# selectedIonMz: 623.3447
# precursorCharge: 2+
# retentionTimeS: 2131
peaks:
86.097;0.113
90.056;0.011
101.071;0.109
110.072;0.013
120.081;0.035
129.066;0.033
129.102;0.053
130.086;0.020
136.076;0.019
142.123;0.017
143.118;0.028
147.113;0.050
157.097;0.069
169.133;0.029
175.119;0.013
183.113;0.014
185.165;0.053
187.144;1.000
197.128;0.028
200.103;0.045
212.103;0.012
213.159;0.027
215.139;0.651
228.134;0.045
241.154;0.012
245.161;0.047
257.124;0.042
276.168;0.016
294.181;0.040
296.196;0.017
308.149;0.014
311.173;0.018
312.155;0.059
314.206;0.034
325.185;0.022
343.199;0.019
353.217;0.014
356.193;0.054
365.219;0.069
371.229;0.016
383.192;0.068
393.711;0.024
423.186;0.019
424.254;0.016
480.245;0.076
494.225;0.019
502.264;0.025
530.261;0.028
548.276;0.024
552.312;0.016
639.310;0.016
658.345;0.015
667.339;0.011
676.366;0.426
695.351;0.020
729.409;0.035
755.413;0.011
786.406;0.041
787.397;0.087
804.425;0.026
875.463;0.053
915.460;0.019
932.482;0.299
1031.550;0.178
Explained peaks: 187.144 a2 | 215.139 b2 | 676.366 y6 | 932.482 y9 | 1031.550 y10 | 86.097 immonium L/I | 101.071 immonium Q | 787.397 y7-NH3 | 480.245 y4 | 157.097 VG internal | 365.219 y3 | 383.192 PVDA internal | 312.155 PVD internal | 356.193 VGAQ internal | 129.102 y1-H2O | 875.463 y8 | 185.165 LV-CO internal | 147.113 y1 | 200.103 AQ internal | 228.134 VGA internal | 257.124 GAQ internal | 294.181 y2 | 120.081 immonium F | 314.206 b3 | 129.066 GA internal | 530.261 PVDAF internal | 197.128 b2-H2O | 213.159 LV internal | 804.425 y7 | 393.711 y7-H2O++ | 325.185 QPV internal | 130.086 y1-NH3 | 915.460 y9-NH3 | 296.196 b3-H2O | 424.254 b5-H2O | 276.168 y2-H2O | 552.312 b6-H2O | 371.229 b4 | 353.217 b4-H2O
Possible identities:
* TLVGAQPVDAFK (0.99)
Molecular formula: C57H92N14O17
Explained intensity: 89%
Bond coverage: 9 of 11
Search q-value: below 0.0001
Neutral mass: 1244.675 Da

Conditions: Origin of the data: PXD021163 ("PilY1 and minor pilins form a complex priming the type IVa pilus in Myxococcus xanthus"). The sample analysed here came from Myxococcus xanthus DK 1622. Conditions of this sample: strain: DK1622 derivative. The protein sample was treated with trypsin for digestion. The mass spectrometer was Q Exactive.